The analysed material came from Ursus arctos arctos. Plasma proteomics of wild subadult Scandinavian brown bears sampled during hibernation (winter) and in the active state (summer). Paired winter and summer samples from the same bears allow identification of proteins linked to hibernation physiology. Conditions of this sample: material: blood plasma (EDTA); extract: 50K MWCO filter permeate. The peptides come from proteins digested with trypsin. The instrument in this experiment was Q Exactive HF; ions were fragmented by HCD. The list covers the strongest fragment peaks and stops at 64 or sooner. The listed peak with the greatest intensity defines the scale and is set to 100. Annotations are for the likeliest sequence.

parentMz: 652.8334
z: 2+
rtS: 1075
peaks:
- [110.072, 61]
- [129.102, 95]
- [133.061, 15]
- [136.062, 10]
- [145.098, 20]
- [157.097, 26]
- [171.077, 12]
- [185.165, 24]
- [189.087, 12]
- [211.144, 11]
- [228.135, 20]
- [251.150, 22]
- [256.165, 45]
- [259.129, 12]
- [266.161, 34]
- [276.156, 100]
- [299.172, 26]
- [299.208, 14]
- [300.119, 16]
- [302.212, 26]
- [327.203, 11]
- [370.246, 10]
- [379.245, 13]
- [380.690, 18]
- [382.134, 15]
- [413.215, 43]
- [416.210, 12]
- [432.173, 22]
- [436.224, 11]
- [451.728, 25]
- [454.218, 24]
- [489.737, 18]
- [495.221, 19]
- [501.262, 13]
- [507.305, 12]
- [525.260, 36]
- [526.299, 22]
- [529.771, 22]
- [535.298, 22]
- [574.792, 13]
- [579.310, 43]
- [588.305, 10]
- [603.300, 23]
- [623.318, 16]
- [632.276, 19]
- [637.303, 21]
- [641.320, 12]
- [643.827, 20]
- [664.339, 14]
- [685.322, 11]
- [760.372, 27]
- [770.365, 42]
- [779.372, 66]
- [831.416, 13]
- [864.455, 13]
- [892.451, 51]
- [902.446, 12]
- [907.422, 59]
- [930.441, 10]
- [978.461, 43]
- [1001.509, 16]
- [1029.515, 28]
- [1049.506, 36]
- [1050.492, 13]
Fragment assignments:
mz,ion
276.156,y2 +KE
413.215,y3 +H
526.299,y4 +I
641.320,y5 +D
770.365,y6 +E
907.422,y7 +H
454.218,y7²⁺
978.461,y8 +A
489.737,y8²⁺
1049.506,y9 +A
525.260,y9²⁺
574.792,y10²⁺ +V
603.300,y11²⁺ +G
157.097,b2 +VG
256.165,b3 +V
327.203,b4 +A
535.298,b6 +AH
664.339,b7 +E
779.372,b8 +D
892.451,b9 +I
1029.515,b10 +H
579.310,b11²⁺ +K
259.129,y2-NH3
623.318,y5-H2O
129.102,a2
299.208,a4
507.305,a6
864.455,a9
643.827,precursor-H2O²⁺
228.135,internal-GVA
251.150,internal-IH
266.161,internal-HK
299.172,internal-GVAA
379.245,internal-IHK
382.134,internal-HED
495.221,internal-HEDI
110.072,immonium H
Proposed peptide: VGVAAHEDIHKE
Probability: 99%
Elemental formula: C56H89N17O19
Theoretical neutral mass: 1303.6521 Da
Precursor error: +0.1 ppm
Bonds covered: 11 of 11
Stretches of unproven order: none